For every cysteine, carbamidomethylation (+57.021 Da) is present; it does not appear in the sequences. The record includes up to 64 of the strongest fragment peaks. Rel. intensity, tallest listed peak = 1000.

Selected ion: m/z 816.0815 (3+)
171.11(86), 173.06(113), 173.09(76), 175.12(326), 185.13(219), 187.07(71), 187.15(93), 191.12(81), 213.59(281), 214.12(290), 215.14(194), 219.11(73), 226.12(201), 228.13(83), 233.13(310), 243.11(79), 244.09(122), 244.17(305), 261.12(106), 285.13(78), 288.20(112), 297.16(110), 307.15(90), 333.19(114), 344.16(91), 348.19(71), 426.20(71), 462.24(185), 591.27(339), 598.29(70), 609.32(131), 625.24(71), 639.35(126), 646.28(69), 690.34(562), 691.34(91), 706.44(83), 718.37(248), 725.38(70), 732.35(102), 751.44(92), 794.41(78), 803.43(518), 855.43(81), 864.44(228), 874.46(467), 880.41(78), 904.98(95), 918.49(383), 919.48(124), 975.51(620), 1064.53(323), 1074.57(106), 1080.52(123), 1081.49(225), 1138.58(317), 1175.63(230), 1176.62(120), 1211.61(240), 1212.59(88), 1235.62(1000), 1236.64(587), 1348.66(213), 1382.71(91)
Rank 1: ALYKYPQAEFPYTALVEESAR
ID confidence: high
Could also be: -
Modified residues: none
Explained intensity: 57%
Bonds covered: 14 of 20
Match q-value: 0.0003
From protein: Mannosylglycerate hydrolase MGH1-like glycoside hydrolase domain-containing protein (DPMN_008827, A0A9D4MVV2)
Residues whose order the peaks leave open: A1-L2, K4-Y5, P6-E9, S19-A20
Explained peaks:
175.12  y1
333.19  y3
462.24  y4
591.27  y5
690.34  y6
803.43  y7
874.46  y8
975.51  y9
1138.58  y10
1235.62  y11
1382.71  y12
185.13  b2
348.19  b3
639.35  b5
1064.53  b9
1211.61  b10
609.32  y11-H2O++
918.49  b8-NH3
919.48  b16-H2O++
173.09  internal-TA
226.12  internal-PQ
233.13  internal-YP-CO
261.12  internal-YP
297.16  internal-PQA
426.20  internal-PQAE

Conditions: The biological material was derived from Dreissena polymorpha. Proteins were proteolysed with trypsin. What were the spectra measured on? Q Exactive HF.